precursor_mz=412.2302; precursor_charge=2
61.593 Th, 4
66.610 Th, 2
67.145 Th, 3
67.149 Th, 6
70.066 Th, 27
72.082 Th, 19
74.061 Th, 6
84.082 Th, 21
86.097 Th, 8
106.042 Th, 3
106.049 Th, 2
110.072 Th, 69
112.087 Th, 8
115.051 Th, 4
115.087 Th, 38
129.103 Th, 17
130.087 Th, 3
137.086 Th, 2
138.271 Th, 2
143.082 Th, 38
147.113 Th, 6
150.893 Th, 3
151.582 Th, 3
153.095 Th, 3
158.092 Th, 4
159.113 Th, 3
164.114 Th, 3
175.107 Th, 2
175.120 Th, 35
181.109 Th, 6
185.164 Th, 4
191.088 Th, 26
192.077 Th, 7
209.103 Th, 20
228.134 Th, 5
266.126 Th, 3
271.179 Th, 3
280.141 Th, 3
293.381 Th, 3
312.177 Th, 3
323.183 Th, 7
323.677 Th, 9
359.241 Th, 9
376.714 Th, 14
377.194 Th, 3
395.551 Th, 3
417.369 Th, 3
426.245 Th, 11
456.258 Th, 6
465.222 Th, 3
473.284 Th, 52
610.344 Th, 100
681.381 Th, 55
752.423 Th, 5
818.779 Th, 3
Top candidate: AAAHNLAR 0.99
Molecular formula: C34H58N14O10
Precursor error: -0.2 ppm
Bonds covered: 6 of 7
Protein match: Diacetyl reductase [(S)-acetoin forming] (butA, A0ABY3Z5H5)
Protein positions: 199-206
Measured neutral mass: 822.446 Da
Order not shown by the fragments: L6-A7
Assignments: 175.120 is y1+ +R; 359.241 is y3+ +LA; 473.284 is y4+ +N; 610.344 is y5+ +H; 681.381 is y6+ +A; 752.423 is y7+ +A; 376.714 is y7++; 143.082 is b2+ +AA; 465.222 is b5+ +AHN; 158.092 is y1-NH3+; 456.258 is y4-NH3+; 115.087 is a2+; 181.109 is int(AH-CO); 209.103 is int(AH); 228.134 is int(NL); 280.141 is int(AAH); 86.097 is L/I immonium; 110.072 is H immonium; 112.087 is R-NH3 immonium

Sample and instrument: The sample is from Streptomyces rimosus subsp. rimosus. Sample conditions: material: cells. Enzyme used for proteolysis: trypsin. Instrument | Q Exactive HF. Fragment peaks have been charge-reduced to 1+ wherever their charge could be determined.